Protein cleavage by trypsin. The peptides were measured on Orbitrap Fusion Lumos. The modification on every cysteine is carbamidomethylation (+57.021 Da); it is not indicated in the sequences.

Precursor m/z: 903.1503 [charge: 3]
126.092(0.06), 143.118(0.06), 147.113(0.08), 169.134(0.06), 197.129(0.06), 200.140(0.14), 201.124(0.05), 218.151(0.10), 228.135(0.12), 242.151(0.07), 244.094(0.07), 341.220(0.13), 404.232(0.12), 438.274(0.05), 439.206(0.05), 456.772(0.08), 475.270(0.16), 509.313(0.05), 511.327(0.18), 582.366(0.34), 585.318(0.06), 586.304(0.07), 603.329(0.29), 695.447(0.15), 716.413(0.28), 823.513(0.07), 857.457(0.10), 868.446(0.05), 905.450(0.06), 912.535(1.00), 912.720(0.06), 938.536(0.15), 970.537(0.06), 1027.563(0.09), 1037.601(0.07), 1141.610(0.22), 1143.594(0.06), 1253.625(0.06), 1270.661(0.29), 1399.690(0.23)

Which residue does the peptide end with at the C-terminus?
K (lysine).

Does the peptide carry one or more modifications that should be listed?
Yes. Modification list: acetylation on K4.

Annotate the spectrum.
m/z 126.092: imm K(ac)-NH3
m/z 143.118: imm K(ac)
m/z 147.113: y1+
m/z 169.134: PV-CO internal
m/z 197.129: PV internal
m/z 200.140: a2+
m/z 201.124: y2-NH3+
m/z 218.151: y2+
m/z 228.135: b2+
m/z 242.151: K(+42.01)A internal
m/z 244.094: QD internal
m/z 341.220: b3+
m/z 404.232: y3+
m/z 438.274: PVIQ internal
m/z 456.772: y8++
m/z 475.270: y4+
m/z 509.313: PVIQA internal
m/z 511.327: b4+
m/z 582.366: b5+
m/z 586.304: y5-NH3+
m/z 603.329: y5+
m/z 695.447: b6+
m/z 716.413: y6+
m/z 823.513: b7+
m/z 912.535: y8+
m/z 938.536: b8+
m/z 1027.563: y9+
m/z 1037.601: b9+
m/z 1141.610: y10+
m/z 1143.594: b21-H2O++
m/z 1253.625: y11-NH3+
m/z 1270.661: y11+
m/z 1399.690: y12+

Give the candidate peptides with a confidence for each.
NLLK(+42.01)AIQDVTGLEENDPVIQAWAK
Confidence: high, 90%

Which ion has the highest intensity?
m/z 912.535, ion y8+, the last 8 residues (PVIQAWAK), charge 1+.